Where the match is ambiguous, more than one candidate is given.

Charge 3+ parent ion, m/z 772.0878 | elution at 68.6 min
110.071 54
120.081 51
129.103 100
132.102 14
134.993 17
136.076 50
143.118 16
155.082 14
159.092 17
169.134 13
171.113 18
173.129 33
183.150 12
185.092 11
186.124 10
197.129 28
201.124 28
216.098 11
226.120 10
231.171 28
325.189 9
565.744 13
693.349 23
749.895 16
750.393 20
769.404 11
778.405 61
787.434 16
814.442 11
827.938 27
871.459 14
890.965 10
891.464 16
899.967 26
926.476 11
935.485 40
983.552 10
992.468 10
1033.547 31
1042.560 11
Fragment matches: 132.102 y1 +L, 231.171 y2 +V, 171.113 b2 +VA, 787.434 b8, 983.552 b10 +PV, 693.349 b14^2+, 749.895 b15^2+ +L, 778.405 b16^2+ +G, 827.938 b17^2+ +V, 871.459 b18^2+ +S, 899.967 b19^2+ +G, 935.485 b20^2+ +A, 1042.560 b22^2+ +LT, 769.404 b16-H2O^2+, 890.965 b19-H2O^2+, 926.476 b20-H2O^2+, 1033.547 b22-H2O^2+, 143.118 a2, 169.134 internal PV-CO, 173.129 internal TV-CO, 186.124 internal KG, 197.129 internal PV, 201.124 internal TV, 216.098 internal SGA, 750.393 b15^2+ isotope, 891.464 b19-H2O^2+ isotope
Best hit: VASSKKGEPVSAEDLGVSGALTVL
Assignment confidence: near certain
Formula: C100H172N26O36 | Share of listed intensity explained: 59% | Backbone bonds with an ion: 12 of 23 | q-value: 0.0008 | Organism: Homo sapiens

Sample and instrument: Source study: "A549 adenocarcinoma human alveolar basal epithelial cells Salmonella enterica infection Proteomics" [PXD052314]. The study covers Escherichia coli and Homo sapiens. Recorded for this sample: strain: A549; material: cells. No digest: the peptides were measured without adding a protease. Precursors were fragmented using HCD; instrument: Orbitrap Exploris 480.